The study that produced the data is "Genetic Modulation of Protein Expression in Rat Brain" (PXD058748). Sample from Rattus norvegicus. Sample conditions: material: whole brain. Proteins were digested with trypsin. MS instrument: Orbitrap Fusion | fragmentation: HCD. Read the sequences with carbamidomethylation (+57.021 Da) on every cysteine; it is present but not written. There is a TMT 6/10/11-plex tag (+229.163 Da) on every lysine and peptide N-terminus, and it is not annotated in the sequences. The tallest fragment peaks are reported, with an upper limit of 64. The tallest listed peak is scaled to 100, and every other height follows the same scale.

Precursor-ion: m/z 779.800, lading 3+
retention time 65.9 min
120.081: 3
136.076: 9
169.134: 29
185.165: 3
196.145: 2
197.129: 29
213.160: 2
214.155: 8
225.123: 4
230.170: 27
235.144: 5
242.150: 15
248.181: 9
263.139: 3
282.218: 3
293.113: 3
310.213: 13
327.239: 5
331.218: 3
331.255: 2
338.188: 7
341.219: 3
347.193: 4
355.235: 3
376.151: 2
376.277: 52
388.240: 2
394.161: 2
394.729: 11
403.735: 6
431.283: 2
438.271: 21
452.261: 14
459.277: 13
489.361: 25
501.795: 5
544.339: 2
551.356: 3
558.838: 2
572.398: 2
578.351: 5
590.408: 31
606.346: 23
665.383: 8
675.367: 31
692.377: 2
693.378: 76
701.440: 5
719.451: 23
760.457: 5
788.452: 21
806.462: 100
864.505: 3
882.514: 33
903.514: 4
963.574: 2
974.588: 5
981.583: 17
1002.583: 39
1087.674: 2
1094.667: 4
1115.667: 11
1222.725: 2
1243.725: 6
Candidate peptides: {"TGAFSIPVIQIVYETLK": "almost certain, 99%"}
Modifications: only the fixed ones; Elemental formula: C105[13C]8H183N21[15N]2O29; Calculated mass: 2336.3761 Da; Protein match: ATP-dependent RNA helicase DDX1 (Ddx1, Q641Y8); Protein positions: 53-69; Organism: Rattus norvegicus; Observed mass: 2336.378 Da; Order not fixed by the main ion series: none
Fragment matches: 376.277: y(1)+, 489.361: y(2)+, 590.408: y(3)+, 719.451: y(4)+, 882.514: y(5)+, 981.583: y(6)+, 1094.667: y(7)+, 1222.725: y(8)+, 331.218: b(1)+, 388.240: b(2)+, 459.277: b(3)+, 606.346: b(4)+, 693.378: b(5)+, 806.462: b(6)+, 903.514: b(7)+, 1002.583: b(8)+, 1115.667: b(9)+, 1243.725: b(10)+, 572.398: y(3)-H2O+, 701.440: y(4)-H2O+, 864.505: y(5)-H2O+, 963.574: y(6)-H2O+, 675.367: b(5)-H2O+, 788.452: b(6)-H2O+, 431.283: a(3)+, 578.351: a(4)+, 665.383: a(5)+, 974.588: a(8)+, 1087.674: a(9)+, 169.134: int PV-CO, 185.165: int VI-CO, 197.129: int PV, 213.160: int VI, 214.155: int IQ-CO, 235.144: int VY-CO, 242.150: int IQ, 263.139: int VY, 293.113: int YE, 310.213: int IPV, 341.219: int VIQ, 355.235: int IQI, 376.151: int YET-H2O, 394.161: int YET, 438.271: int PVIQ, 551.356: int PVIQI, 120.081: immonium F, 136.076: immonium Y, 230.170: whole tag